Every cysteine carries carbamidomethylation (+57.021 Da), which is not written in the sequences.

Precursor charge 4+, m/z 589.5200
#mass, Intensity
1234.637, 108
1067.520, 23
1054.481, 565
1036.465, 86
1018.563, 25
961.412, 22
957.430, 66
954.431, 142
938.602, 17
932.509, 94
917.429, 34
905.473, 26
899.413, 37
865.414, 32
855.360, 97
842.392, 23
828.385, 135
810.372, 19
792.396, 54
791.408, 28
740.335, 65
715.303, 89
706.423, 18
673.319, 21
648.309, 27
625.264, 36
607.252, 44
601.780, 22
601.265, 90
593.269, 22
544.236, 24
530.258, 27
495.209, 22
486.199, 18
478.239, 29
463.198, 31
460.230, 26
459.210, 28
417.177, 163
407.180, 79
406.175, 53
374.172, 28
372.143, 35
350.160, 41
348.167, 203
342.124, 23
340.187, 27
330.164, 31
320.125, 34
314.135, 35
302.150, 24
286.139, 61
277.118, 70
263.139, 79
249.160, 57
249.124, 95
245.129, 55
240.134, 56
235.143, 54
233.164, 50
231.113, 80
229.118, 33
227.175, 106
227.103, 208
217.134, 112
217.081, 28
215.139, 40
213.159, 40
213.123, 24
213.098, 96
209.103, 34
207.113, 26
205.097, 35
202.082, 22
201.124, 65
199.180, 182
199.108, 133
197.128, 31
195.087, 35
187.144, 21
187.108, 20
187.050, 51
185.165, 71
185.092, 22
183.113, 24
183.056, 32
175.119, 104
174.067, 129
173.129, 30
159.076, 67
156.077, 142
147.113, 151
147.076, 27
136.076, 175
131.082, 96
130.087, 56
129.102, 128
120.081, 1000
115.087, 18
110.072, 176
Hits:
* EFFGGSPFGDLFPEINGHGHGH (secure, 99%)
Mods: none; Formula: C109H143N29O31; Monoisotopic mass: 2354.0505 Da; Precursor mass error: +0.2 ppm; Cleavages seen: 12 of 21; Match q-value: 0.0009; Protein: DnaJ homolog subfamily B member 6 isoform X1 (LOC118267325, A0A9R0D1U2); Organism: Spodoptera frugiperda; Order not shown by the fragments: E1-F2, F3-S6, P7-F12
Annotated peaks: imm H at 110.072 | imm F at 120.081 | y1 at 156.077 | y2-18 at 195.087 | internal-GGS at 202.082 | y2 at 213.098 | a2 at 249.124 | b2 at 277.118 | internal-GDL at 286.139 | internal-PFG at 302.150 | internal-FGD at 320.125 | internal-PEI at 340.187 | y3 at 350.160 | internal-FPE at 374.172 | b3-18 at 406.175 | y4 at 407.180 | internal-PFGD at 417.177 | b4-18 at 463.198 | internal-PFGDL at 530.258 | y5 at 544.236 | y6 at 601.265 | b6-18 at 607.252 | b6 at 625.264 | internal-PEINGH at 648.309 | y7 at 715.303 | y8 at 828.385 | y9 at 957.430 | y10-18 at 1036.465 | y10 at 1054.481

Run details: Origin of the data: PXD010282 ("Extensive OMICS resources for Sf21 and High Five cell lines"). Organisms in this study: Spodoptera frugiperda and Trichoplusia ni. The digesting enzyme was trypsin. Where isotope peaks gave a fragment's charge, it was converted to its singly charged m/z.